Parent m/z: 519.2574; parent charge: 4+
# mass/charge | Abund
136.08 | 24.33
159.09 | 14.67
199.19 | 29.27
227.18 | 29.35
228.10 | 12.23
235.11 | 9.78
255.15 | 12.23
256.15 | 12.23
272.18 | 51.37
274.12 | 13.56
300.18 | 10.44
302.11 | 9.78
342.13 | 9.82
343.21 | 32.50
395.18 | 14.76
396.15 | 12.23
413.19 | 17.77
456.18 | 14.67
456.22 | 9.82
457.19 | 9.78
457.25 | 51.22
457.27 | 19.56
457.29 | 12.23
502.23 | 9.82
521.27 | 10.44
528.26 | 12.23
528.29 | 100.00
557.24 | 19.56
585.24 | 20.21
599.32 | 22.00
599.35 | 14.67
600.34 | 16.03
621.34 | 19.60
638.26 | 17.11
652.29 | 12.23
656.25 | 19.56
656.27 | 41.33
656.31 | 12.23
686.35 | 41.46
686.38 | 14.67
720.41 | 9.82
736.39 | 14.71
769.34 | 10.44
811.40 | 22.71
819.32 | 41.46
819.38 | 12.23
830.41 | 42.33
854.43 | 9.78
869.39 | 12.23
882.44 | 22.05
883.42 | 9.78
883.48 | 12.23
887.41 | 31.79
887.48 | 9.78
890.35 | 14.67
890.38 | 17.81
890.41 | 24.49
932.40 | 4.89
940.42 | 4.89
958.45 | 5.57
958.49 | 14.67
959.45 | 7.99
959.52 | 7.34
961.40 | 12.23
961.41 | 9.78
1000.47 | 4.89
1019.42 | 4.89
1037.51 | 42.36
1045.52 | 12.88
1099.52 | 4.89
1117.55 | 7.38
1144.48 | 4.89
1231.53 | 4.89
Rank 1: ILPWGDEAYAAGGSSAANAPR - 99%
Elemental formula: C91H136N26O30
Precursor mass error: +4.3 ppm
Explained intensity: 48%
Backbone bonds with an ion: 12 of 20
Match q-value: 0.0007
Measured neutral mass: 2073.000 Da
Order not fixed by the main ion series: I1-E7, G13-S14, P20-R21
Explained peaks: [(272.18, "y2"), (343.21, "y3"), (457.25, "y4"), (528.29, "y5"), (599.32, "y6"), (686.35, "y7"), (830.41, "y9"), (887.41, "y10"), (958.49, "y11"), (811.40, "b7"), (882.44, "b8"), (1045.52, "b9"), (255.15, "y2-NH3"), (869.39, "y10-H2O"), (199.19, "a2"), (854.43, "a8"), (1037.51, "precursor++"), (585.24, "PWGDE internal"), (656.27, "PWGDEA internal"), (159.09, "Imm-W")]

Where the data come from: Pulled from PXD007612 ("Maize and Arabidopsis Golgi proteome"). The study covers Arabidopsis thaliana and Zea mays. Proteins were proteolysed with trypsin. Source instrument: TripleTOF 5600.